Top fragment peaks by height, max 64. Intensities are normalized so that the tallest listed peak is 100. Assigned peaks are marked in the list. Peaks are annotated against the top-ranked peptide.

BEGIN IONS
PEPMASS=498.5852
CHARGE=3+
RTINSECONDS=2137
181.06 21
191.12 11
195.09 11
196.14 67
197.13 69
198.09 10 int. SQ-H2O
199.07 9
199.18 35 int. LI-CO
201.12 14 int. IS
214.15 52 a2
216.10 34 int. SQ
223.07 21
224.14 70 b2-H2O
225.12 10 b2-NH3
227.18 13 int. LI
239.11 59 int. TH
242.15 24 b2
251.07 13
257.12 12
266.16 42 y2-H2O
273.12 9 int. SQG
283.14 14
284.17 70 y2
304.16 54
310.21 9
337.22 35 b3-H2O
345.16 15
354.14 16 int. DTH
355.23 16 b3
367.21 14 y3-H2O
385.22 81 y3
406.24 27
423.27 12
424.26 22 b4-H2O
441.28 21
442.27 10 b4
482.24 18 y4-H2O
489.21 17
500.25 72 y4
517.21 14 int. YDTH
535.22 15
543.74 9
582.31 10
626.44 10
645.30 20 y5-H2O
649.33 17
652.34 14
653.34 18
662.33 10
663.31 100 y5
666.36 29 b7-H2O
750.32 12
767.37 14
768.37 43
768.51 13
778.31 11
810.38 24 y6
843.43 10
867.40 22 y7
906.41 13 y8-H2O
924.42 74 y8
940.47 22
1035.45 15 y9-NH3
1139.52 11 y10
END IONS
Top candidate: QLISQGGFYDTHK
Est. probability: 99%
Alternative assignments: nothing close
Modified residues: none | Calculated monoisotopic mass: 1492.7310 Da | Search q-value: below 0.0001 | From protein: Dynein heavy chain (LMXM_26_1020, E9AY81) | Residues: 2108-2120 | Species: Leishmania mexicana | Observed mass: 1492.734 Da

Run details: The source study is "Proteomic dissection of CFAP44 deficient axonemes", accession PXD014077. This one is from Leishmania mexicana MHOM/GT/2001/U1103. Experimental condition: strain: MHOM/GT/2001/U1103 Cas9 T7; material: flagellar skeletons (axonemes) of promastigotes; genotype: parental (Cas9 T7); extract: detergent- and salt-insoluble flagellar skeleton fraction. The proteins were cleaved with trypsin. The instrument in this experiment was Q Exactive; ions were fragmented by HCD.